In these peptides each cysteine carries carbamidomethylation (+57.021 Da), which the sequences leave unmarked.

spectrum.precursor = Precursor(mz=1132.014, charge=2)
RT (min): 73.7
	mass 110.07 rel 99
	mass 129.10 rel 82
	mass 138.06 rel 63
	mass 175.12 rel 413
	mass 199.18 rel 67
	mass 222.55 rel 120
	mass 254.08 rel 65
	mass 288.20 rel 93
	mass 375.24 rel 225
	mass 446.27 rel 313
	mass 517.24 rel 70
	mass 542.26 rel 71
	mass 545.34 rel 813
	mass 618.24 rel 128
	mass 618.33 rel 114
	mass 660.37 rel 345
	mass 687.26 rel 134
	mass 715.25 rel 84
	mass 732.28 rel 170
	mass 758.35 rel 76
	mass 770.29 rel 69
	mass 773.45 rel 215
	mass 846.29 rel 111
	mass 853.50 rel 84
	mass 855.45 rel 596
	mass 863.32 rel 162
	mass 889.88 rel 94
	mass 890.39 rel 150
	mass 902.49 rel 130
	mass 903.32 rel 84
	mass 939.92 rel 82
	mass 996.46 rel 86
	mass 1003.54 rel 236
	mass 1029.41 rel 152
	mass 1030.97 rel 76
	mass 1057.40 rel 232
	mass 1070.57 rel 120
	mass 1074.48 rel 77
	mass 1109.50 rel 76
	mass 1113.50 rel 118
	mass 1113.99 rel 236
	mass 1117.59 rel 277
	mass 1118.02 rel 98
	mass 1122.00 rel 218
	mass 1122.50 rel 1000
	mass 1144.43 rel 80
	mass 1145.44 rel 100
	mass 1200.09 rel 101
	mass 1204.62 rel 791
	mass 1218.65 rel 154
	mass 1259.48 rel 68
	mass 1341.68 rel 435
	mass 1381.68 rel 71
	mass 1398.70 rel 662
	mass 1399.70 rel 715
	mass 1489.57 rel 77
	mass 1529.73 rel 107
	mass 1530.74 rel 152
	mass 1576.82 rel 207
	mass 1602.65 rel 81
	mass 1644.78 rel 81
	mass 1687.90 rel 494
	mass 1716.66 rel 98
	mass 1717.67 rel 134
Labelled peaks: 175.12: y1 | 288.20: y2 | 375.24: y3 | 446.27: y4 | 545.34: y5 | 660.37: y6 | 773.45: y7 | 902.49: y8 | 1003.54: y9 | 1117.59: y10 | 1204.62: y11 | 1341.68: y12 | 1398.70: y13 | 1529.73: y14 | 1381.68: y13-NH3 | 110.07: Imm-H | 1399.70: y13 M+1 | 1530.74: y14 M+1
Matches:
#1 SCIVCNMGHSNTEIDVASLR, firm
PTMs: only the fixed ones
Theoretical neutral mass: 2262.0191 Da
Backbone bonds with an ion: 14 of 19
Source protein: Adenosylhomocysteinase 3 (AHCYL2, Q96HN2)
Residues: 472-491
Observed mass: 2262.013 Da

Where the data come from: Material from Homo sapiens was analysed. Experimental condition: material: bladder tissue; method: LC-MS/MS, Q Exactive HF. For these spectra the fragmentation method was HCD.